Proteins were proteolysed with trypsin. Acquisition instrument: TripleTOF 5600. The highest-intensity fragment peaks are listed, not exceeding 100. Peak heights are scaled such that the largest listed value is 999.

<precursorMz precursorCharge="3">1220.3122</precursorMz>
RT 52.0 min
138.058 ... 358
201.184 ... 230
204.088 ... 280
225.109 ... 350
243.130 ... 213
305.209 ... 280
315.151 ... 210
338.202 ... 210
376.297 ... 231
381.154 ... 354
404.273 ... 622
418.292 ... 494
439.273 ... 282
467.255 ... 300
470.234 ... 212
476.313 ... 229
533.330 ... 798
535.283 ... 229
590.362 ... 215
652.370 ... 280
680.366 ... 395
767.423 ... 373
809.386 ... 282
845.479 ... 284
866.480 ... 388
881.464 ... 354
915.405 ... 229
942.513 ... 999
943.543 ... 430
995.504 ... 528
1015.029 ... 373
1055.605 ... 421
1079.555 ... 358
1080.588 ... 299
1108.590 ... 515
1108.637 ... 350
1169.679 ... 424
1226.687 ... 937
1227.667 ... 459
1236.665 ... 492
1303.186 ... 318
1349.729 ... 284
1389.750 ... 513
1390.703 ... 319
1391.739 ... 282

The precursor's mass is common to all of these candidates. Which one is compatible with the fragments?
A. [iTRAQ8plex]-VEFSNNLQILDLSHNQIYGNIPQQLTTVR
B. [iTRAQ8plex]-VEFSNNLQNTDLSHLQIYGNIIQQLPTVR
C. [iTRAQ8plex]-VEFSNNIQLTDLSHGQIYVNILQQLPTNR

Which one? A, [iTRAQ8plex]-VEFSNNLQILDLSHNQIYGNIPQQLTTVR. Matched b and y ion counts: 14 for A, 8 for B and 9 for C.

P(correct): 0.98
Fragment assignments:
1226.687 → y11
533.330 → b2
404.273 → b1
995.504 → b6
1108.590 → b7
1389.750 → y12
1236.665 → b8
1169.679 → y10
1055.605 → y9
767.423 → b4
1015.029 → b15(2+)
881.464 → b5
845.479 → y7
1349.729 → b9
305.209 → whole tag
470.234 → internal NNLQ